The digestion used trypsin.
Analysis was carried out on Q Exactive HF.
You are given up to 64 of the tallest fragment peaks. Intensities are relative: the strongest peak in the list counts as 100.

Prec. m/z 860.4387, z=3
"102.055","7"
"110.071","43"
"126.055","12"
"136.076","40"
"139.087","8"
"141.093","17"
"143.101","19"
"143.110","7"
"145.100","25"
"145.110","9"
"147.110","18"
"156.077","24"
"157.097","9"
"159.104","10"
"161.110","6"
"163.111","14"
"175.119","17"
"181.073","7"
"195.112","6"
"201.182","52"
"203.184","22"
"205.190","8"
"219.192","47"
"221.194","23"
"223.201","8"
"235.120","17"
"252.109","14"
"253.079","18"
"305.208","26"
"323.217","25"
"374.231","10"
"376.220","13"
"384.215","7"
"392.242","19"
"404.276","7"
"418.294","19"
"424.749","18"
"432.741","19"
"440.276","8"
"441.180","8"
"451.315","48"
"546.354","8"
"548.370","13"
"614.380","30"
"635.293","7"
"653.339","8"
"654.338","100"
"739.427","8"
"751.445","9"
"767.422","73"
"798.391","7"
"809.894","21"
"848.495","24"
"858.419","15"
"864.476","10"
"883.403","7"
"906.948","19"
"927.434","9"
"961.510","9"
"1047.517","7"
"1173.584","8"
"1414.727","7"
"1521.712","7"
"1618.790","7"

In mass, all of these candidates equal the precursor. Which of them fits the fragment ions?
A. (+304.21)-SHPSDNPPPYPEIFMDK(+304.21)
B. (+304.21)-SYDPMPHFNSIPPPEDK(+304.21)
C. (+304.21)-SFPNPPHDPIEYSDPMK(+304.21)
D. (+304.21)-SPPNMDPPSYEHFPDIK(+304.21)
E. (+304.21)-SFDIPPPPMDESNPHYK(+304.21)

Candidate E.

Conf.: very high
Peak annotations: 102.055 = imm E | 110.071 = imm H | 136.076 = imm Y | 195.112 = PP internal | 235.120 = PH internal | 376.220 = y3++ | 392.242 = b1+ | 424.749 = y4++ | 441.180 = PPMD internal | 451.315 = y1+ | 614.380 = y2+ | 654.338 = b3+ | 739.427 = a4+ | 751.445 = y3+ | 767.422 = b4+ | 809.894 = y11++ | 848.495 = y4+ | 858.419 = y12++ | 864.476 = b5+ | 906.948 = y13++ | 1521.712 = y10+ | 1618.790 = y11+